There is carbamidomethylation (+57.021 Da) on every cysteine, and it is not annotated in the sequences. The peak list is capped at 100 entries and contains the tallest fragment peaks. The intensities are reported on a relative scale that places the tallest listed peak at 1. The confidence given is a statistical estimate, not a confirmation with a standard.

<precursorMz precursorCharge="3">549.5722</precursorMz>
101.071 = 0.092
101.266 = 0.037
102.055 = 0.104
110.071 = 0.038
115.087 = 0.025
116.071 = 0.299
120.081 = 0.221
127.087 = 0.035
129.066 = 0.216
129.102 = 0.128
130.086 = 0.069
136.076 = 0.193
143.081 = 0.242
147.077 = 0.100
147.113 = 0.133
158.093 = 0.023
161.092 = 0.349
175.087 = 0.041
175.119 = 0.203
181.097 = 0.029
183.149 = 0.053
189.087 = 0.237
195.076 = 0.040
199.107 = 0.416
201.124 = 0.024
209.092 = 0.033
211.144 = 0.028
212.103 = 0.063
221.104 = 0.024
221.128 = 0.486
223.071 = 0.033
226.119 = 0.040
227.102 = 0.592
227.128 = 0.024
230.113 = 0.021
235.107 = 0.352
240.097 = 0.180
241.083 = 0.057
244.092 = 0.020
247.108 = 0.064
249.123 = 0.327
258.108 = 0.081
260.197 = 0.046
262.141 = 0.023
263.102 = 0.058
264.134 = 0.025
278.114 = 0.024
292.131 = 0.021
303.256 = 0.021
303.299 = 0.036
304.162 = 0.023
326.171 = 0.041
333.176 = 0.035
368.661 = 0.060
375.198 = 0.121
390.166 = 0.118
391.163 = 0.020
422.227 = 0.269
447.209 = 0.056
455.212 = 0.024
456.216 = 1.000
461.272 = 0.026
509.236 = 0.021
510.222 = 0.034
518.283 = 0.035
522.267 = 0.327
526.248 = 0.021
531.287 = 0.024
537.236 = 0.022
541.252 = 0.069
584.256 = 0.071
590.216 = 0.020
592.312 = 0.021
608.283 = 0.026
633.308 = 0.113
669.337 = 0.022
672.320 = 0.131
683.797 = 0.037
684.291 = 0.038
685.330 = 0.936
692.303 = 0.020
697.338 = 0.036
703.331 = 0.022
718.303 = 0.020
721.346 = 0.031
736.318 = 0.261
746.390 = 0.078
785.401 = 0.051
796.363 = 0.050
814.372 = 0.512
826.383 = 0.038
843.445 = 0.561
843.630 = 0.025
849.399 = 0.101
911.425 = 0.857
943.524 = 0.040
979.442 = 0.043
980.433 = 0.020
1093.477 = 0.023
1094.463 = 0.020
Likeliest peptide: DFQYNEEEMKADK 90%
PTMs: none; Monoisotopic mass: 1645.6930 Da; Error: +1.1 ppm; Backbone bonds with an ion: 10 of 12; Protein: V-type proton ATPase subunit C 1 (ATP6V1C1, P21283); Protein positions: 250-262; Species: Homo sapiens; Residues the ladder does not order: D1-F2
Peak identities: 147.113 y1, 262.141 y2, 333.176 y3, 461.272 y4, 592.312 y5, 721.346 y6, 979.442 y8, 1093.477 y9, 263.102 b2, 391.163 b3, 129.102 y1-H2O, 130.086 y1-NH3, 683.797 y11-H2O^2, 235.107 a2, 101.071 imm. Q, 102.055 imm. E, 120.081 imm. F, 136.076 imm. Y

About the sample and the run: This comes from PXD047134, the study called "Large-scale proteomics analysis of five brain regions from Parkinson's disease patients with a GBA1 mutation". The origin of the sample is Homo sapiens. Conditions of this sample: material: brain tissue; clinical group: idiopathic Parkinson's disease. Peptides were generated by digestion with trypsin. Data were collected with HCD fragmentation on Q Exactive HF.